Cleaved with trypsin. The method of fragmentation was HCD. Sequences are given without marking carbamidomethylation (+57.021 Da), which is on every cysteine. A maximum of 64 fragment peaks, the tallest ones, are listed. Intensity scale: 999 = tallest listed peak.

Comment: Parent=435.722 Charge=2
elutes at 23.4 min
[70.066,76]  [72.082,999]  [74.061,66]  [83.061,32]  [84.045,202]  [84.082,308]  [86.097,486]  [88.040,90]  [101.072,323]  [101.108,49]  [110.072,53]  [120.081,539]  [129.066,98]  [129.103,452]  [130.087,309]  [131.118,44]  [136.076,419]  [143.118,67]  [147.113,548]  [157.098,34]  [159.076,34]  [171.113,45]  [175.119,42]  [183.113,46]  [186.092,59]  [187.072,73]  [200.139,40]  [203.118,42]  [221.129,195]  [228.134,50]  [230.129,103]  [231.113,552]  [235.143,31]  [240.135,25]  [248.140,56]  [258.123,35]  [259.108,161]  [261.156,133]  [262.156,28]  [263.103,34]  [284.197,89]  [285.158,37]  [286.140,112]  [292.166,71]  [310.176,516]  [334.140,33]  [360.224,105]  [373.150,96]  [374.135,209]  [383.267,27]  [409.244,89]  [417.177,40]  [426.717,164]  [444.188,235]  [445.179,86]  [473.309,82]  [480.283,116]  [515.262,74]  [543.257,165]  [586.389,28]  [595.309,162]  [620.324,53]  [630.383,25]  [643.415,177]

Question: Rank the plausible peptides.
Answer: {"QFDAVYK": 0.99}

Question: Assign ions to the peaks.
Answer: 147.113 is y1 +K, 310.176 is y2 +Y, 409.244 is y3 +V, 480.283 is y4 +A, 595.309 is y5 +D, 129.103 is y1-H2O, 130.087 is y1-NH3, 292.166 is y2-H2O, 258.123 is b2-H2O, 259.108 is b2-NH3, 373.150 is b3-H2O, 374.135 is b3-NH3, 444.188 is b4-H2O, 543.257 is b5-H2O, 101.072 is a1, 248.140 is a2, 426.717 is p-H2O^2, 143.118 is internal AV-CO, 159.076 is internal DA-CO, 171.113 is internal AV, 187.072 is internal DA, 263.103 is internal FD, 286.140 is internal DAV, 334.140 is internal FDA, 72.082 is V immonium, 84.045 is Q-NH3 immonium, 84.082 is K-NH3 immonium, 88.040 is D immonium, 101.108 is K immonium, 120.081 is F immonium, 136.076 is Y immonium
Likely also present: GAVGIIVNK, charge 2, m/z 435.77; its peaks: 129.066 is b2, 228.134 is b3, 261.156 is y2, 285.158 is b4, 360.224 is y3, 473.309 is y4, 586.389 is y5, 643.415 is y6